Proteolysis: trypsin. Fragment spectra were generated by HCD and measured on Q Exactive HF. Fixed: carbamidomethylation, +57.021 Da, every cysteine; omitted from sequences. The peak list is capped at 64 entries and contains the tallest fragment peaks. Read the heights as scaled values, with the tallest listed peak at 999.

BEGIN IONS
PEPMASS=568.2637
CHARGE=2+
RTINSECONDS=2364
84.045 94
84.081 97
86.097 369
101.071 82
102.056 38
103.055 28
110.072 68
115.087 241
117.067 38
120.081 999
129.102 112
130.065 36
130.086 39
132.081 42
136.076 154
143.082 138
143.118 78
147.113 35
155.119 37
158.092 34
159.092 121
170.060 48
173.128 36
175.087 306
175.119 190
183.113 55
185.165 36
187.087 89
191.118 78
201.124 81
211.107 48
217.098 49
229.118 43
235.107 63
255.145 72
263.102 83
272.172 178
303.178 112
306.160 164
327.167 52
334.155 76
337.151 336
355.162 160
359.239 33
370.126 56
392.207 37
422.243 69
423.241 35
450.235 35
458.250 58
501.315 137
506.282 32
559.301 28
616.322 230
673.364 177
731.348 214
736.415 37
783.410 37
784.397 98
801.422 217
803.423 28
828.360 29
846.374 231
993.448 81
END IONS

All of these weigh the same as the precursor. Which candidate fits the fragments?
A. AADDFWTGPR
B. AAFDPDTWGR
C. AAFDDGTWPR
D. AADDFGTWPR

C
How many b and y ions does each candidate match? 5 for A, 5 for B, 9 for C and 7 for D.

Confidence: 99%
Identified fragments: 120.081 -> imm. F | 115.087 -> a2+ | 846.374 -> y7+ | 616.322 -> y5+ | 731.348 -> y6+ | 175.119 -> y1+ | 272.172 -> y2+ | 143.082 -> b2+ | 159.092 -> imm. W | 993.448 -> y8+ | 255.145 -> y2-NH3+ | 458.250 -> y3+ | 158.092 -> y1-NH3+ | 828.360 -> y7-H2O+ | 559.301 -> y4+
Probable second peptide in the scan: FWQGDAAALR (2+), giving 334.155 -> b2+ | 359.239 -> y3+ | 501.315 -> y5+ | 673.364 -> y7+ | 801.422 -> y8+